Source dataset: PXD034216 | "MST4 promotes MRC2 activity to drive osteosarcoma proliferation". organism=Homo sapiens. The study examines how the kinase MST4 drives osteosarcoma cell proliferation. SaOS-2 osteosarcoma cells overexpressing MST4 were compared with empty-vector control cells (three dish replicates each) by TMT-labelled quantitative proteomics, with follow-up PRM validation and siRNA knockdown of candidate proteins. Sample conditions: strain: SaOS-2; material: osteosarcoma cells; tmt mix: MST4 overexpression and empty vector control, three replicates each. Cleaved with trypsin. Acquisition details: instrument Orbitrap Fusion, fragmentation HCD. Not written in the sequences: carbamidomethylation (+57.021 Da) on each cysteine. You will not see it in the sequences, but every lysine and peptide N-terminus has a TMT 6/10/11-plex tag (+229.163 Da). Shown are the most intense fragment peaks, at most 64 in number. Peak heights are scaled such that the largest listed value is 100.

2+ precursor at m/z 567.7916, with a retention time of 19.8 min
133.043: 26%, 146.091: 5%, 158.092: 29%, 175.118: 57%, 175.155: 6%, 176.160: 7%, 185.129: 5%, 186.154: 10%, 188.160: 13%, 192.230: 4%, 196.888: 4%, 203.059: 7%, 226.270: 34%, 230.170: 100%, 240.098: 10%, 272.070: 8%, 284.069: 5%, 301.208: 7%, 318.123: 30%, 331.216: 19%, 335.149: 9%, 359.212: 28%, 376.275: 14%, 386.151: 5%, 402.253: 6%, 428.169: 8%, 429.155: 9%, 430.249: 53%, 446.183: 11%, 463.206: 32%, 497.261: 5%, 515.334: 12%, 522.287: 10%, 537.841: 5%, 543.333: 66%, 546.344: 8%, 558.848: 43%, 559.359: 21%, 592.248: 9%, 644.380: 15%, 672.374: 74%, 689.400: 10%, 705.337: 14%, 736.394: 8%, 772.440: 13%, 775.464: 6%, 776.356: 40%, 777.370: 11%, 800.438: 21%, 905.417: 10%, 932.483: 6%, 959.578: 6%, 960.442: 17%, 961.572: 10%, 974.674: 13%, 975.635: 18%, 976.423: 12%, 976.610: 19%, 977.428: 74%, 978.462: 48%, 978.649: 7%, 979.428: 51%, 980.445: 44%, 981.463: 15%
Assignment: EALEQCR
Confidence: almost certain, 99%
PTMs: only the fixed ones
Formula: C43[13C]4H80N13[15N]O16S
Calculated mass: 1133.5702 Da
Matched intensity: 48%
Cleavages seen: 6 of 6
From protein: Antigen peptide transporter 2 (TAP2, Q03519)
Position in protein: 357-363
Organism: Homo sapiens
Precursor neutral mass: 1133.569 Da
Matched peaks: 230.170 tag ion, 672.374 b4, 543.333 b3, 175.118 y1, 430.249 b2, 463.206 y3, 318.123 y2-NH3, 158.092 y1-NH3, 359.212 b1, 133.043 Imm-C(cam), 800.438 b5, 331.216 a1, 644.380 a4, 705.337 y5, 772.440 a5, 515.334 a3, 446.183 y3-NH3, 592.248 y4, 335.149 y2, 402.253 a2